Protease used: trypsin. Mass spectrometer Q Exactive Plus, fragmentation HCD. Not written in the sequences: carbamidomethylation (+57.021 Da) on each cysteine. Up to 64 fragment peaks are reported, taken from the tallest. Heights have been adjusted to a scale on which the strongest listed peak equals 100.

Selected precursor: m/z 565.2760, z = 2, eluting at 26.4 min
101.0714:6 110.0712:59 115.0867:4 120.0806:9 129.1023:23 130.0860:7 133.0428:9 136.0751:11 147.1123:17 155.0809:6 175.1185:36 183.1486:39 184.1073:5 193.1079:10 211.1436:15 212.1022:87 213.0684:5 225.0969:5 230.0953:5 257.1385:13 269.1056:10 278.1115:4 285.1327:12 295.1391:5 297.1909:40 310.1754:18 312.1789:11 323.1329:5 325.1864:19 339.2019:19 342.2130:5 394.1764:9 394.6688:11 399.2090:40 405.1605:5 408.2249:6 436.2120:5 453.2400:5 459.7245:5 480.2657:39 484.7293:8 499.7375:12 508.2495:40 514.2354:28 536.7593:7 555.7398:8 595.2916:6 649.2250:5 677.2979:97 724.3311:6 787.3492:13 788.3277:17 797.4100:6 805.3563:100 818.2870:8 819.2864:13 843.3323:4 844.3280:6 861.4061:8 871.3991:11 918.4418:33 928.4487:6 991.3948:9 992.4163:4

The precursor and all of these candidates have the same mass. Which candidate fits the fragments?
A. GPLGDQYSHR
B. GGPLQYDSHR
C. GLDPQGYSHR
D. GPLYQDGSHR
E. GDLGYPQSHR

Candidate B.

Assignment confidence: 0.90
Ions assigned: 101.0714 -> imm Q, 110.0712 -> imm H, 136.0751 -> imm Y, 155.0809 -> internal-GP, 175.1185 -> y1, 183.1486 -> internal-PL-CO, 184.1073 -> a3, 211.1436 -> internal-PL, 212.1022 -> b3, 225.0969 -> internal-SH, 297.1909 -> a4, 312.1789 -> y2, 325.1864 -> b4, 339.2019 -> internal-PLQ, 394.1764 -> y6-H2O(2+), 394.6688 -> y6-NH3(2+), 399.2090 -> y3, 453.2400 -> b5, 459.7245 -> y7(2+), 499.7375 -> y8-NH3(2+), 508.2495 -> y8(2+), 514.2354 -> y4, 536.7593 -> y9(2+), 677.2979 -> y5, 787.3492 -> y6-H2O, 788.3277 -> y6-NH3, 805.3563 -> y6, 918.4418 -> y7